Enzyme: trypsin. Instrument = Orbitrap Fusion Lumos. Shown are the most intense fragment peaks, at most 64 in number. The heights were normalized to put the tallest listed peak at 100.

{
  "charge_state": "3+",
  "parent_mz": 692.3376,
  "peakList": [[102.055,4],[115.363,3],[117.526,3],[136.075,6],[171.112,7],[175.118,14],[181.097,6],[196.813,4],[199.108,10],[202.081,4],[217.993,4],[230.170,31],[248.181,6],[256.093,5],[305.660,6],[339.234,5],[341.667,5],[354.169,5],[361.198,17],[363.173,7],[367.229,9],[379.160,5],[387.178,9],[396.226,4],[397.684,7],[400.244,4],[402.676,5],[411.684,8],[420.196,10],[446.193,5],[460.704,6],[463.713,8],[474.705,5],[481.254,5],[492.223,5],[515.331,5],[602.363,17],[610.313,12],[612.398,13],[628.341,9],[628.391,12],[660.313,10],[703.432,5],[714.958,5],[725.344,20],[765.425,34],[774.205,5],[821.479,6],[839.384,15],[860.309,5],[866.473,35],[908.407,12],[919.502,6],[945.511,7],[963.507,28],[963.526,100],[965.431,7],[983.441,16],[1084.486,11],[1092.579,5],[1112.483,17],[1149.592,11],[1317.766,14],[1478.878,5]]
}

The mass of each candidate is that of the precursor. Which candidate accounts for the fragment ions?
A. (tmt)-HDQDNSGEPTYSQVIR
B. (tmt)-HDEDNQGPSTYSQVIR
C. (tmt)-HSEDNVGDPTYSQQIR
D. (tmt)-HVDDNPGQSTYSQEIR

A, sequence (tmt)-HDQDNSGEPTYSQVIR.

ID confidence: almost certain, 99%
Annotated peaks: y(1) (175.118), y(4) (515.331), y(5) (602.363), y(6) (765.425), y(7) (866.473), y(8) (963.526), y(9) (1092.579), y(10) (1149.592), b(1) (367.229), b(3) (610.313), b(3)^2 (305.660), b(4) (725.344), b(4)^2 (363.173), b(5) (839.384), b(5)^2 (420.196), b(6)^2 (463.713), b(7) (983.441), b(7)^2 (492.223), b(8) (1112.483), y(8)-H2O (945.511), b(4)-H2O^2 (354.169), b(5)-NH3^2 (411.684), b(6)-H2O (908.407), b(7)-H2O (965.431), a(1) (339.234), a(8) (1084.486), PT-CO internal (171.112), PT-H2O internal (181.097), PT internal (199.108), NS internal (202.081), YSQ internal (379.160), immonium E (102.055), immonium Y (136.075), intact tag (230.170)